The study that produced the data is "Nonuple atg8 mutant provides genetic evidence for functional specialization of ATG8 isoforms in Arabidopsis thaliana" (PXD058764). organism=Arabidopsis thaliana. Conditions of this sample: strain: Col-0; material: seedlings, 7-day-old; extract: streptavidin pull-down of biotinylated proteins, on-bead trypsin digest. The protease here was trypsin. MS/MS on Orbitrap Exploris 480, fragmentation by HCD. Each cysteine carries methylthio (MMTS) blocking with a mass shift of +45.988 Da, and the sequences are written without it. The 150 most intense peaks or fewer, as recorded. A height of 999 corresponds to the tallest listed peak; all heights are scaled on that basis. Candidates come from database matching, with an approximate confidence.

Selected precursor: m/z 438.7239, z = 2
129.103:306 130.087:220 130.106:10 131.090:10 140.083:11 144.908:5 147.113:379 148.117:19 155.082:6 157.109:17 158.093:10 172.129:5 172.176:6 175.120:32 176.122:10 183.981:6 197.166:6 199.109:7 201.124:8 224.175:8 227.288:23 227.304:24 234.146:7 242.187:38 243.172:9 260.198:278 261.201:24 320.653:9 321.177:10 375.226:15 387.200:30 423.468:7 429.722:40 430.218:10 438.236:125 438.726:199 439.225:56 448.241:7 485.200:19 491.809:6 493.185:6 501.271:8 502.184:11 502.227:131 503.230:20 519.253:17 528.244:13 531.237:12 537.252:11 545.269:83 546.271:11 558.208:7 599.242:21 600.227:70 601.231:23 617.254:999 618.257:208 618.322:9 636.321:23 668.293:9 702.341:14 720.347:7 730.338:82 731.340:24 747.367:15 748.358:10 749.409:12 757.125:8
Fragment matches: {"617.254": "b5+", "147.113": "y1+", "129.103": "y1-H2O+", "260.198": "y2+", "130.087": "y1-NH3+", "618.257": "b5+ 13C", "438.726": "precursor++", "502.227": "b4+", "730.338": "b6+", "600.227": "b5-NH3+", "439.225": "precursor++ 13C", "429.722": "precursor-H2O++", "242.187": "y2-H2O+", "387.200": "b3+", "731.340": "b6+ 13C", "261.201": "y2+ 13C", "601.231": "b5-NH3+ 13C", "599.242": "b5-H2O+", "503.230": "b4+ 13C", "148.117": "y1+ 13C", "485.200": "b4-NH3+", "375.226": "y3+", "702.341": "a6+", "130.106": "y1-H2O+ 13C", "131.090": "y1-NH3+ 13C", "243.172": "y2-NH3+", "720.347": "y6+"}
Candidates, best first:
1. RTEDDIK | 95%
Modified residues: none | Mass error: -1.8 ppm | Matched intensity: 84% | Cleavages seen: 5 of 6 | Neutral mass: 875.433 Da | Residues whose order the peaks leave open: T2-E3